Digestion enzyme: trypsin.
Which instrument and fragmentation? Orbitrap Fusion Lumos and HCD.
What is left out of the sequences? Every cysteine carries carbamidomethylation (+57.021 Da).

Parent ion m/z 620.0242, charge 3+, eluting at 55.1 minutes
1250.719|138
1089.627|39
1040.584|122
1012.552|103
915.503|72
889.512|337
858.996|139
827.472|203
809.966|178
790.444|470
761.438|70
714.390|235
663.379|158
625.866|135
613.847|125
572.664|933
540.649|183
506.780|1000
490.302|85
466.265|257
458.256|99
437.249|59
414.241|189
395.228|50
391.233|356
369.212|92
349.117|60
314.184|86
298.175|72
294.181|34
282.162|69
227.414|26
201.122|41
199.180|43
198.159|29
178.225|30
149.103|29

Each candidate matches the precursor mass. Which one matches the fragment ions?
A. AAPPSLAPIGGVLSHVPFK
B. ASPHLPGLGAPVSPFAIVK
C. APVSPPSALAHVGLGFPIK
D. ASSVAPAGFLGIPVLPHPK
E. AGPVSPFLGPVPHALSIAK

Chosen: A (AAPPSLAPIGGVLSHVPFK).

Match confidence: confident
Peak labels: 572.664 (y17+++), 391.233 (y3), 466.265 (internal-PPSLA), 714.390 (y6), 827.472 (y7), 414.241 (y7++), 809.966 (y16++), 1250.719 (y12), 625.866 (y12++), 1040.584 (y10), 369.212 (internal-PSLA), 314.184 (y5++), 490.302 (y4), 298.175 (internal-PSL), 761.438 (y15++), 437.249 (internal-VLSH), 395.228 (internal-PPSL), 294.181 (y2)